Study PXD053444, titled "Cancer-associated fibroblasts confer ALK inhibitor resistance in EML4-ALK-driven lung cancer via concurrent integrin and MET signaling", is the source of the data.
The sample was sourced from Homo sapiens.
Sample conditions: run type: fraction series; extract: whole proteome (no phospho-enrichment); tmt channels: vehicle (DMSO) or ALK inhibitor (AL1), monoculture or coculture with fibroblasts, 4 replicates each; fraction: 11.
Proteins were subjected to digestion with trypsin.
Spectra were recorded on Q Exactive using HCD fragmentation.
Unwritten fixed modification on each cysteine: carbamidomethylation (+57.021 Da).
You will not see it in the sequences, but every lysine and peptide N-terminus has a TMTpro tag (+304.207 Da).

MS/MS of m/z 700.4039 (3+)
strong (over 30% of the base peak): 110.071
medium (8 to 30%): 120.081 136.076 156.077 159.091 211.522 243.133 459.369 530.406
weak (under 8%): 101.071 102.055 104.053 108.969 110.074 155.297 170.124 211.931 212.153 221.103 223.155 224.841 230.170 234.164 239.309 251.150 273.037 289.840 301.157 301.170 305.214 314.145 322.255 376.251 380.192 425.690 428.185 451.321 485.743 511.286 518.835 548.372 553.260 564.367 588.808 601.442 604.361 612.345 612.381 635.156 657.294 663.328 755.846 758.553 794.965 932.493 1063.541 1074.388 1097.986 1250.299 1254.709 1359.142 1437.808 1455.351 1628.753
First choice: AVEKPPQTEHIEL
Estimated probability: 90%
Error: -1.0 ppm | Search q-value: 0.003 | Protein: Liver carboxylesterase 1 (CES1, P23141) | Protein's organism: Homo sapiens | Observed mass: 2098.190 Da | Order not fixed by the main ion series: V2-E3, P5-E9, H10-L13
Marked peaks: Imm-Q = 101.071, Imm-E = 102.055, Imm-H = 110.071, y2-H2O = 243.133, intact tag = 305.214, b1 = 376.251, internal-EHI = 380.192, y4 = 511.286, b4++ = 518.835, internal-PPQTE = 553.260, b3 = 604.361, b9++ = 794.965, y9 = 1063.541